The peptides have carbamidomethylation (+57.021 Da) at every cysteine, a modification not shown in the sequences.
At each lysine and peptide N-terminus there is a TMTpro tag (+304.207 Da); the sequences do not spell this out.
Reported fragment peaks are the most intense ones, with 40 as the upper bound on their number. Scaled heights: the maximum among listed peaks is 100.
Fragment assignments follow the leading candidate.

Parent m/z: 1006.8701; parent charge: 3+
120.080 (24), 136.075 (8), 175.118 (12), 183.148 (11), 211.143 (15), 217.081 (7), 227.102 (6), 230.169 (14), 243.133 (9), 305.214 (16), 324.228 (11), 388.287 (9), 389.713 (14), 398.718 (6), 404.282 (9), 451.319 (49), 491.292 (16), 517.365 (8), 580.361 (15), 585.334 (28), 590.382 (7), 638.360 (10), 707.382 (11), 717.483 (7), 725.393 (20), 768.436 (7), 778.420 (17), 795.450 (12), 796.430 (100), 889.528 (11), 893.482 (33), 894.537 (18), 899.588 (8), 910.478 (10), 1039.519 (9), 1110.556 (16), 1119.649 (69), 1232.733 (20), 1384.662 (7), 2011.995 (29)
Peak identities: y1 +K (451.32); y2 +E (580.36); y4 +SQ (795.45); y5 +D (910.48); y6 +E (1039.52); y7 +A (1110.56); b1 +W (491.29); b2 +F (638.36); b3 +S (725.39); b4 +A (796.43); b5 +P (893.48); b7 +LL (1119.65); b8 +L (1232.73); y4-NH3^2 (389.71); b3-H2O (707.38); b4-H2O (778.42); a4 (768.44); internal PL-CO (183.15); internal PL (211.14); internal SE (217.08); internal LE (243.13); internal PLL (324.23); imm. F (120.08); intact tag (305.21)
Candidates, best first: {"WFSAPLLLEASEFLAEDSQEK": "99%"}
PTMs: only the fixed ones
Elemental formula: C127[13C]14H214N26[15N]4O42
Theoretical neutral mass: 3017.5883 Da
Matched intensity: 74%
Backbone bonds with an ion: 13 of 20
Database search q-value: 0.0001
Species: Mus musculus
Neutral mass: 3017.588 Da

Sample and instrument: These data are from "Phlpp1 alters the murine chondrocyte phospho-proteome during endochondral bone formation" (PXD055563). This sample is of Mus musculus origin. Enzymatic digestion was performed using trypsin. Instrument for these spectra: Orbitrap Fusion Lumos.